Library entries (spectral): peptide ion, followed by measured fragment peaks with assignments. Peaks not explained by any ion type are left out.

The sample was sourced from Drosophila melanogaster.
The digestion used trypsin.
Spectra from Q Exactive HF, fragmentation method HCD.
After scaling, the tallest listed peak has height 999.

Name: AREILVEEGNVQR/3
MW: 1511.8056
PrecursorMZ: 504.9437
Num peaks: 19
175.119 281 y1
286.151 118 y2-NH3
303.179 179 y2
357.189 56 b3
402.247 132 y3
442.278 68 a4
470.276 332 b4
516.291 194 y4
573.313 680 y5
583.357 999 b5
654.436 199 a6
682.424 550 b6
684.344 105 y6-H2O
685.334 80 y6-NH3
702.354 590 y6
811.473 304 b7
813.386 202 y7-H2O
831.398 496 y7
930.470 102 y8
Assignment confidence: firm, 99%